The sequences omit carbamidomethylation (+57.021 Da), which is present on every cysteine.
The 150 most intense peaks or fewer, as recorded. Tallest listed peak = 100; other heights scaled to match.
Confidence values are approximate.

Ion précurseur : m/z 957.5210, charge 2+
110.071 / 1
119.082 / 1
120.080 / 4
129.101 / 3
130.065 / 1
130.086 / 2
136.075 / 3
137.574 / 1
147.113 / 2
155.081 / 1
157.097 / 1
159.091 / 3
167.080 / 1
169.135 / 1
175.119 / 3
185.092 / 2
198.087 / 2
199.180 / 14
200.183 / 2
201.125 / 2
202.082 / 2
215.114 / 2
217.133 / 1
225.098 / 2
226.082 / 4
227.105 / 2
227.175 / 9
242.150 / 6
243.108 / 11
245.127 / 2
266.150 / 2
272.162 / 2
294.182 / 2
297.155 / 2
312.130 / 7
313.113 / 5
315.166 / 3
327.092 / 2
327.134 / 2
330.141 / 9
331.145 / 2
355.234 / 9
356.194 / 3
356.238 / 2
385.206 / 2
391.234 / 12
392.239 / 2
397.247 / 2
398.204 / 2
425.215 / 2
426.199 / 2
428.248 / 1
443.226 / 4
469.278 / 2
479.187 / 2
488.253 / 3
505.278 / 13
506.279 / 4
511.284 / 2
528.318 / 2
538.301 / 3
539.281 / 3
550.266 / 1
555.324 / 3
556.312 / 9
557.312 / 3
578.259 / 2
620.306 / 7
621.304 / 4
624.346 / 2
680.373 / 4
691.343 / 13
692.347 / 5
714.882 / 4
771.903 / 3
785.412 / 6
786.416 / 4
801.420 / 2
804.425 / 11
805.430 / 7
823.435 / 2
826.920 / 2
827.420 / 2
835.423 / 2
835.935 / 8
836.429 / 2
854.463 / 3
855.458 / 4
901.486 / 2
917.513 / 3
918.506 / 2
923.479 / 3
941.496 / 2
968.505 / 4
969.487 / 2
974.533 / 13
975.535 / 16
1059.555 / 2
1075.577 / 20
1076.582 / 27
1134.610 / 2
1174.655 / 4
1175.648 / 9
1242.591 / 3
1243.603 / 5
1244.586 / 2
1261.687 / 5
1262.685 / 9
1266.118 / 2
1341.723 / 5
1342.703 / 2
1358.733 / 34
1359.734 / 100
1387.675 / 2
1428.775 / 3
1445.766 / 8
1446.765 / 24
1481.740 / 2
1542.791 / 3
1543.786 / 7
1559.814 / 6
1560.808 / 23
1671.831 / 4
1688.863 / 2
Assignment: LLQNSPSVTGLLADNPFK, 99%
Modifications: none
Formula: C86H140N22O27
Monoisotopic mass: 1913.0258 Da
Bond coverage: 16 of 17
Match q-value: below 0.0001
Measured neutral mass: 1913.027 Da
Explained peaks:
y1	147.113
y2	294.182
y3	391.234
y4	505.278
y5	620.306
y6	691.343
y7	804.425
y8	917.513
y9	974.533
y10	1075.577
y10++	538.301
y11	1174.655
y12	1261.687
y13	1358.733
y14	1445.766
y15	1559.814
b2	227.175
b3	355.234
b4	469.278
b5	556.312
y1-H2O	129.101
y1-NH3	130.086
y4-NH3	488.253
y13-NH3	1341.723
y14-NH3++	714.882
y15-NH3	1542.791
y15-NH3++	771.903
y16-H2O++	835.423
y16-NH3++	835.935
b5-NH3	539.281
b9-NH3	923.479
a2	199.180
a5	528.318
int(TGL)	272.162
int(QNS-H2O)	312.130
int(QNS)	330.141
int(LQN)	356.194
int(PSVT)	385.206
int(LQNS)	443.226
imm(F)	120.080
a2 isotope	200.183
int(QNS) isotope	331.145
b3 isotope	356.238
y3 isotope	392.239
y4 isotope	506.279
b5 isotope	557.312
y5 isotope	621.304
y6 isotope	692.347
y7 isotope	805.430
y16-NH3++ isotope	836.429
y9 isotope	975.535

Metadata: The sample is from Toxoplasma gondii ME49. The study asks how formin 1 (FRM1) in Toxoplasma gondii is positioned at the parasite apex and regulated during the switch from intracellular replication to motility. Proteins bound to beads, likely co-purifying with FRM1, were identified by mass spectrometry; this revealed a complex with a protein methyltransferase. Experimental condition: strain: ME49; extract: in-gel tryptic digest. The protein sample was treated with trypsin for digestion. Run on Orbitrap Eclipse.